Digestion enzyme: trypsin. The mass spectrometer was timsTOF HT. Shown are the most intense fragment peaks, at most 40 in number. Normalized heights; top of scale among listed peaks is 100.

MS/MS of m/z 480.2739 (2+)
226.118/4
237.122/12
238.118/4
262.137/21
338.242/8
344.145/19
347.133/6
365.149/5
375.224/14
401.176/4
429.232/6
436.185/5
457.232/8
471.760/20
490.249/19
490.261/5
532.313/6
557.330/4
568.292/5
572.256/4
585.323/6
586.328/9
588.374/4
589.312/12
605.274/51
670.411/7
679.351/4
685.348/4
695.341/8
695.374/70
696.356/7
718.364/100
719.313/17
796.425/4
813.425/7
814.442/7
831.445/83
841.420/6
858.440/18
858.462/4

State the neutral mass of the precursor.
Evaluating 2 × (m/z − 1.00728) gives 958.533 Da.

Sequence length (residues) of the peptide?
8 amino acid residues.

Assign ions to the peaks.
262.14 y2, 338.24 b3-NH3, 344.15 IDD internal, 375.22 y3, 471.76 precursor-NH3++, 490.25 y4, 557.33 a5, 568.29 b5-NH3, 585.32 b5, 605.27 y5, 718.36 y6, 813.43 b7, 831.45 y7

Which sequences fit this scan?
KIIDDIDK - 0.99

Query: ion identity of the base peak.
m/z 718.364 is due to y6, that is, the last 6 residues (IDDIDK), charge 1+.

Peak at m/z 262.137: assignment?
m/z 262.137 is due to y2, that is, the last 2 residues (DK), charge 1+.

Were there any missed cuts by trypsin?
The enzyme failed to cut after K1, giving a count of 1.

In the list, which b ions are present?
b5 and b7.